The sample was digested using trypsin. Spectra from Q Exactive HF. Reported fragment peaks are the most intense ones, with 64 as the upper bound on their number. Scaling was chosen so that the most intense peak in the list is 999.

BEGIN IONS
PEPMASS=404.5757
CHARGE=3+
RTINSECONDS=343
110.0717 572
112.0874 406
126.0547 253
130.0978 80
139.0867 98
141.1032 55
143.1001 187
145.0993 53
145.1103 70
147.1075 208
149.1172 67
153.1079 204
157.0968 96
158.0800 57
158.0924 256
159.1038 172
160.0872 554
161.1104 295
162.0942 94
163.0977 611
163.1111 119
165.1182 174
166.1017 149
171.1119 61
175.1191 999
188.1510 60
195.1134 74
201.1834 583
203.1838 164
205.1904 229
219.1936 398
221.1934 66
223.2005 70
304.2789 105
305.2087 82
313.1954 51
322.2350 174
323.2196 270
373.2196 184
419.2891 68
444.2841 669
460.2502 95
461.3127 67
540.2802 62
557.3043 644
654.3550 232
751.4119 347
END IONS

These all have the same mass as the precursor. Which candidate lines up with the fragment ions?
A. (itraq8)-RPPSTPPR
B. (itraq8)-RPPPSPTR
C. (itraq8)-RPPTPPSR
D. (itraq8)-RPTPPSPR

Answer: B ((itraq8)-RPPPSPTR).

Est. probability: 0.99
Interpreted peaks: y1 (175.1191), y3 (373.2196), y4 (460.2502), y5 (557.3043), y6 (654.3550), y7 (751.4119), b1 (461.3127), y1-NH3 (158.0924), y5-NH3 (540.2802), immonium R-NH3 (112.0874)